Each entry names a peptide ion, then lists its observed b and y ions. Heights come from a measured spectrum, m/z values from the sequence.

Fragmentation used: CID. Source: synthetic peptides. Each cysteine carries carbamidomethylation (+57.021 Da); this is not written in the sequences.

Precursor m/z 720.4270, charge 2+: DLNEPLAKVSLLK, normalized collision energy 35
(229.118, 30) "b2",(260.197, 30) "y2",(343.161, 80) "b3",(373.281, 20) "y3",(460.313, 70) "y4",(472.204, 110) "b4"
(484.829, 140) "y9++",(549.350, 30) "y10++",(559.381, 100) "y5",(569.257, 20) "b5",(606.372, 250) "y11++",(647.374, 20) "b12++"
(662.914, 340) "y12++",(682.341, 20) "b6",(687.476, 80) "y6",(753.378, 40) "b7",(758.513, 80) "y7",(871.598, 40) "y8"
(968.650, 999) "y9",(980.541, 50) "b9",(1067.573, 30) "b10",(1097.693, 120) "y10",(1180.657, 70) "b11",(1211.736, 50) "y11"
(1293.741, 100) "b12"

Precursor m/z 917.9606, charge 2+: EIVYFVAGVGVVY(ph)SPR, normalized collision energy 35
(272.172, 20) "y2",(342.202, 30) "b3",(359.204, 120) "y3",(507.244, 10) "y9++",(542.763, 40) "y10++",(602.233, 250) "y4"
(652.334, 60) "b5",(665.831, 30) "y12++",(701.302, 430) "y5",(747.363, 90) "y13++",(751.403, 130) "b6",(796.897, 30) "y14++"
(800.370, 310) "y6",(822.440, 240) "b7",(853.439, 150) "y15++",(857.392, 999) "y7",(879.461, 260) "b8",(956.460, 130) "y8"
(978.529, 519) "b9",(1013.482, 470) "y9",(1035.551, 280) "b10",(1084.519, 290) "y10",(1134.619, 260) "b11",(1183.587, 140) "y11"
(1233.688, 120) "b12",(1330.656, 80) "y12",(1476.717, 190) "b13",(1493.719, 40) "y13",(1563.750, 50) "b14",(1592.787, 40) "y14"
(1660.802, 20) "b15",(1705.871, 10) "y15"

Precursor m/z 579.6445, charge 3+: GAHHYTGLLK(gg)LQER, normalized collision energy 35
(175.119, 71) "y1",(216.614, 20) "y3++",(266.125, 50) "b3",(273.156, 10) "y4++",(283.627, 20) "b5++",(304.162, 161) "y2"
(334.151, 40) "b6++",(362.662, 81) "b7++",(394.225, 323) "y5++",(403.184, 71) "b4",(419.204, 283) "b8++",(432.220, 434) "y3"
(450.767, 393) "y6++",(475.746, 474) "b9++",(507.309, 101) "y7++",(535.819, 272) "y8++",(545.304, 999) "y4",(566.247, 91) "b5"
(586.343, 20) "y9++",(596.815, 605) "b10++",(653.357, 343) "b11++",(667.295, 121) "b6",(667.875, 61) "y10++",(717.386, 242) "b12++"
(724.316, 151) "b7",(736.404, 141) "y11++",(781.907, 293) "b13++",(787.442, 454) "y5",(804.934, 111) "y12++",(837.400, 403) "b8"
(840.452, 71) "y13++",(900.526, 121) "y6",(950.484, 303) "b9",(1013.610, 40) "y7",(1192.622, 10) "b10"

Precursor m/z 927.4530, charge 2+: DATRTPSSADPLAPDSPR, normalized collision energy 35
(359.204, 120) "y3",(444.220, 10) "b4",(571.283, 30) "y5",(642.321, 10) "y6",(834.421, 20) "y16++",(852.457, 999) "y8"
(869.940, 150) "y17++",(887.422, 100) "b9",(1002.449, 899) "b10",(1212.585, 10) "y12",(1283.623, 40) "b13",(1309.638, 30) "y13"
(1380.675, 20) "b14",(1410.686, 20) "y14",(1495.702, 160) "b15"

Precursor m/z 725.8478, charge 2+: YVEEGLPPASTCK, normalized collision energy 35
(263.139, 20) "b2",(380.687, 10) "y7++",(392.182, 20) "b3",(408.191, 10) "y3",(495.223, 50) "y4",(521.224, 40) "b4"
(578.246, 30) "b5",(594.782, 60) "y11++",(663.313, 110) "y6",(691.330, 509) "b6",(760.366, 999) "y7",(788.383, 10) "b7"
(873.450, 40) "y8",(930.471, 100) "y9",(956.472, 50) "b9",(1043.504, 20) "b10",(1059.514, 60) "y10",(1144.552, 10) "b11"
(1188.557, 60) "y11"

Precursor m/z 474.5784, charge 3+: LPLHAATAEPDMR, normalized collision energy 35
(175.119, 40) "y1",(211.144, 10) "b2",(259.623, 539) "y4++",(302.184, 50) "b6++",(306.159, 350) "y2",(324.228, 50) "b3"
(352.708, 40) "b7++",(359.663, 30) "y6++",(388.227, 130) "b8++",(410.187, 70) "y7++",(421.186, 50) "y3",(445.705, 80) "y8++"
(452.748, 809) "b9++",(461.287, 50) "b4",(501.274, 40) "b10++",(518.239, 999) "y4",(549.753, 80) "y10++",(558.788, 210) "b11++"
(603.361, 90) "b6",(606.296, 50) "y11++",(624.308, 20) "b12++",(647.282, 170) "y5",(654.822, 190) "y12++",(704.409, 70) "b7"
(718.319, 50) "y6",(775.446, 80) "b8",(819.367, 30) "y7",(904.489, 190) "b9"

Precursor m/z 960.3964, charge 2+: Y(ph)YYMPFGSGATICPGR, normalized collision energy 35
(329.193, 70) "y3",(407.100, 120) "b2",(488.237, 10) "y10++",(489.224, 300) "y4",(570.164, 480) "b3",(602.308, 100) "y5"
(610.298, 40) "y12++",(675.818, 20) "y13++",(701.204, 290) "b4",(703.356, 130) "y6",(757.350, 320) "y14++",(774.393, 50) "y7"
(798.257, 80) "b5",(831.414, 140) "y8",(838.882, 50) "y15++",(918.446, 130) "y9",(945.325, 120) "b6",(975.468, 130) "y10"
(1002.347, 60) "b7",(1089.379, 70) "b8",(1122.536, 50) "y11",(1146.400, 20) "b9",(1217.437, 70) "b10",(1219.589, 999) "y12"
(1318.485, 60) "b11",(1350.629, 120) "y13",(1431.569, 160) "b12",(1513.693, 90) "y14",(1591.600, 110) "b13"

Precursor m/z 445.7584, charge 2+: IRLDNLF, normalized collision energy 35
(166.086, 430) "y1",(270.192, 40) "b2",(279.170, 40) "y2",(363.219, 190) "b6++",(498.303, 20) "b4",(612.346, 70) "b5"
(621.324, 40) "y5",(725.430, 999) "b6"